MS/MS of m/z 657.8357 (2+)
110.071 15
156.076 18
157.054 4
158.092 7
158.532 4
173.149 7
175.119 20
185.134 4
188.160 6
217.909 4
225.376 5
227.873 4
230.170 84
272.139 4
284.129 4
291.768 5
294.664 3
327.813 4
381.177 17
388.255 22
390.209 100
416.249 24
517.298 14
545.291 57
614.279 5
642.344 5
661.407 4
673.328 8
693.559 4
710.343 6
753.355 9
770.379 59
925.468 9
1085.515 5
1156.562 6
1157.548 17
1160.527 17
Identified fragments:
y4	390.21
intact tag	230.17
y8	770.38
b2	545.29
b1	416.25
a1	388.26
y1	175.12
int. PPAD	381.18
a2	517.30
b6	925.47
y8-NH3	753.36
y7	673.33
y1-NH3	158.09
b3	642.34
Proposed peptide: [+229.1629]-WEPPADTGGR
Assignment confidence: 99%
Modified residues: a TMT 6/10/11-plex tag on the N-terminus
Calculated monoisotopic mass: 1313.6567 Da
Share of listed intensity explained: 74%
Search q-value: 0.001
Species: Homo sapiens

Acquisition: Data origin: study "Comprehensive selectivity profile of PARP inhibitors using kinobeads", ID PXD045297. Source organism: Homo sapiens. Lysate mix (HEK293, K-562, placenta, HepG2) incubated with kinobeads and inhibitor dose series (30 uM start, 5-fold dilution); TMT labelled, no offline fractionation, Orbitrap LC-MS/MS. Experimental condition: material: lysate mix of HEK293, K-562, HepG2 cells and placenta; method: kinobeads pull-down, TMT labelled. Proteins were digested with trypsin.